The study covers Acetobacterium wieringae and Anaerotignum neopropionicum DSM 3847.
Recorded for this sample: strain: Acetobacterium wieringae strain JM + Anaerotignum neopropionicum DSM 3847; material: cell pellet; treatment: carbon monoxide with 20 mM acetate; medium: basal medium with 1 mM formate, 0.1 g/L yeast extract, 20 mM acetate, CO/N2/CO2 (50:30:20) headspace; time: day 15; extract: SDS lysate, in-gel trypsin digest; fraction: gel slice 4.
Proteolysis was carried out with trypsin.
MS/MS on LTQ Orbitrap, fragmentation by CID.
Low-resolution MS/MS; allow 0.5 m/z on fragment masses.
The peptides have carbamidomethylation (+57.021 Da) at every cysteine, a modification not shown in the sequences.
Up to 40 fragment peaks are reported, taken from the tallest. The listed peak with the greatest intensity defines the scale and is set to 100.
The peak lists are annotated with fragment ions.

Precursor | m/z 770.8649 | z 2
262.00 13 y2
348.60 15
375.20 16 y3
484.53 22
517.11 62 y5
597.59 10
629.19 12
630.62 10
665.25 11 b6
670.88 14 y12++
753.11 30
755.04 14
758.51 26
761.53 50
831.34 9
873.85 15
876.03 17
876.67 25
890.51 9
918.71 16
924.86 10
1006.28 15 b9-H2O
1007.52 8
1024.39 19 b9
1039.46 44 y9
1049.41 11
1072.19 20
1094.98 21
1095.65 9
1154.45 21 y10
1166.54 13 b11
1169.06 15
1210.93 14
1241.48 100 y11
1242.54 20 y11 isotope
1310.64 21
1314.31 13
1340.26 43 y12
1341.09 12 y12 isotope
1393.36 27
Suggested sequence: AEVSDYDMIAALDK (very high, 99%)
Formula: C66H105N15O25S
Calculated mass: 1539.7127 Da
Mass error: +1.7 ppm
Share of listed intensity explained: 47%
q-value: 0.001
Taxon: Anaerotignum neopropionicum
Residues the ladder does not order: A1-E2, D7-I9, D13-K14